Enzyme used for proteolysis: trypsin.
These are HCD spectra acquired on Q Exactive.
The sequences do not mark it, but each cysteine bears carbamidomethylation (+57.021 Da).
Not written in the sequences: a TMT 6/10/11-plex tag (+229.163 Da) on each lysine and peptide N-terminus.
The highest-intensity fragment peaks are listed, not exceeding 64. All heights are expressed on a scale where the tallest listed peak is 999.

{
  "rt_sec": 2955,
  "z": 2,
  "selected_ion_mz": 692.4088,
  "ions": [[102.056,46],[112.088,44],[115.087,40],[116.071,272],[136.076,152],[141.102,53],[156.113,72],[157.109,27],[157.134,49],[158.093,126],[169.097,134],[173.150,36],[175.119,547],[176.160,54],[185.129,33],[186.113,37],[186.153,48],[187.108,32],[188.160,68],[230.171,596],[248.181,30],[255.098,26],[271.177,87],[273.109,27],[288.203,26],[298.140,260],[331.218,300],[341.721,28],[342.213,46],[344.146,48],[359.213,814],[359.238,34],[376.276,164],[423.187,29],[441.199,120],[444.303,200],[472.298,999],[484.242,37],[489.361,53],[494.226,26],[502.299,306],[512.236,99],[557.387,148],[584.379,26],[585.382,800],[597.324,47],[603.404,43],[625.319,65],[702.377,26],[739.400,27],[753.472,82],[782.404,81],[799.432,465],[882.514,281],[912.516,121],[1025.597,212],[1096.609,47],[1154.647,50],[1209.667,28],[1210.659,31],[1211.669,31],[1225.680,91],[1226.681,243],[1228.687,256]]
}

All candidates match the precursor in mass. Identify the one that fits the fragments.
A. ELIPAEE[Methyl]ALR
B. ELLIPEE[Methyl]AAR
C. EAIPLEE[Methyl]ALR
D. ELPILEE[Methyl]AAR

ELIPAEE[Methyl]ALR (A).

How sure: highly likely
Assignments:
102.056  immonium E
112.088  immonium R-NH3
141.102  PA-CO internal
157.109  y1-H2O
157.134  AL-CO internal
158.093  y1-NH3
169.097  PA internal
175.119  y1
185.129  AL internal
230.171  cleaved tag
255.098  EE[Methyl]-H2O internal
271.177  y2-NH3
273.109  EE[Methyl] internal
288.203  y2
298.140  PAE internal
331.218  a1
342.213  y3-NH3
344.146  AEE[Methyl] internal
359.213  b1
359.238  y3
441.199  PAEE[Methyl] internal
444.303  a2
472.298  b2
502.299  y4
512.236  PAEE[Methyl]A internal
557.387  a3
585.382  b3
625.319  PAEE[Methyl]AL internal
702.377  y6
753.472  b5
782.404  y7-NH3
799.432  y7
882.514  b6
912.516  y8
1025.597  y9
1096.609  b8